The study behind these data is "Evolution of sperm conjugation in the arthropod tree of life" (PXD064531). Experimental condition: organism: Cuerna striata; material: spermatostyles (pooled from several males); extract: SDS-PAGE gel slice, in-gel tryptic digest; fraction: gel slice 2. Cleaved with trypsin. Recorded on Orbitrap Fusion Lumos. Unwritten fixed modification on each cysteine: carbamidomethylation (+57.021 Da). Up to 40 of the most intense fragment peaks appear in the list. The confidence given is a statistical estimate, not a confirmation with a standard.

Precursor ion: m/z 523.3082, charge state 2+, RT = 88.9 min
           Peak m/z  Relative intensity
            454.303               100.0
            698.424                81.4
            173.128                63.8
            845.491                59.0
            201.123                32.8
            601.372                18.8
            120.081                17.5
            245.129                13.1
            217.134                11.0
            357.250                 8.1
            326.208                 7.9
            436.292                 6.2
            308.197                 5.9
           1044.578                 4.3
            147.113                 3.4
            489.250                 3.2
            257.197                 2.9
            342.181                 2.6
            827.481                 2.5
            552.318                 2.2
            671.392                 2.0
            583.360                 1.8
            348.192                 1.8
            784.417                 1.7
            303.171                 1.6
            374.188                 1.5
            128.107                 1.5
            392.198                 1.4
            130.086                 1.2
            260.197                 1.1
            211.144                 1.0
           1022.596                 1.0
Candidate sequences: {"TVFPFPPIK": "almost certain"}
Molecular formula: C54H80N10O11; Mass error: +1.0 ppm; Intensity explained: 94%; Backbone bonds with an ion: 7 of 8; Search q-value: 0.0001; Neutral mass: 1044.602 Da; Stretches of unproven order: T1-V2
Fragment ions:
immonium F 120.081
y1-NH3 130.086
y1 147.113
a2 173.128
b2 201.123
internal-PI 211.144
internal-FP-CO 217.134
internal-FP 245.129
y2 260.197
internal-PPI 308.197
internal-PFP 342.181
b3 348.192
y3 357.250
internal-FPF 392.198
y4-H2O 436.292
y4 454.303
internal-FPFP 489.250
internal-PFPPI 552.318
y5 601.372
y6 698.424
y7 845.491